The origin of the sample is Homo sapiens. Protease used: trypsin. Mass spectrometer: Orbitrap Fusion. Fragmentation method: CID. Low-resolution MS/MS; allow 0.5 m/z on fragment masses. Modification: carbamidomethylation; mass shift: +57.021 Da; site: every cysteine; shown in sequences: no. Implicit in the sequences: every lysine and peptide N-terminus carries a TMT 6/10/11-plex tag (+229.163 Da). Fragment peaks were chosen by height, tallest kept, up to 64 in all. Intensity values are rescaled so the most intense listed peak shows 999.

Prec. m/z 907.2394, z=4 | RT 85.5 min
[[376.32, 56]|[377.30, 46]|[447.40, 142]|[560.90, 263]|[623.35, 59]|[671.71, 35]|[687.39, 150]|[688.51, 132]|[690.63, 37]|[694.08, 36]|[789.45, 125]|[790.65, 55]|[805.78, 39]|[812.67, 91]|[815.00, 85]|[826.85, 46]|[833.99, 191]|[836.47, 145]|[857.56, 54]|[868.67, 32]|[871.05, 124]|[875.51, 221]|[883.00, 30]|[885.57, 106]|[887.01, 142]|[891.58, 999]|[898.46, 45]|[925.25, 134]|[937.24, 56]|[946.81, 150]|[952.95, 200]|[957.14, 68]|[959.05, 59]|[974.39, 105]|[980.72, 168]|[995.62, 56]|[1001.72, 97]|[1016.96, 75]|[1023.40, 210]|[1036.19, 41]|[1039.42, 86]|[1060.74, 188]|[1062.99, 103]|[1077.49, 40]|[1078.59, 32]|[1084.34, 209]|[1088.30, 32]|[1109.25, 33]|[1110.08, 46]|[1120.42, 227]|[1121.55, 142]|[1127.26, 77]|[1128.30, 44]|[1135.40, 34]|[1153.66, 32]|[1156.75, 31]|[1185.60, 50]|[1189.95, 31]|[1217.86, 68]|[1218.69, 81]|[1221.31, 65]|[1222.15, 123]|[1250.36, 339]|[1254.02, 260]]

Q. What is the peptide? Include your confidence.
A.
  M[Oxidation]PNVPNTQPAIM[Oxidation]KPTEEHPAYTQIAK (very high)

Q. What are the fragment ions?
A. 376.32 y_1, 447.40 y_2, 789.45 y_5, 560.90 y_8²⁺, 694.08 y_10²⁺, 857.56 y_13²⁺, 1036.19 y_14²⁺, 1250.36 y_18²⁺, 833.99 y_18³⁺, 687.39 b_4, 898.46 b_6, 957.14 b_13²⁺, 1254.02 b_18²⁺, 836.47 b_18³⁺, 946.81 b_21³⁺, 1060.74 b_24³⁺, 1084.34 b_25³⁺ or y_25³⁺, 1120.42 b_16²⁺ or y_8, 790.65 y_5 isotope

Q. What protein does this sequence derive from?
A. Secretory carrier-associated membrane protein 1 (SCAMP1, O15126), residues 53 to 78.

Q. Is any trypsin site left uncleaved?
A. None were missed.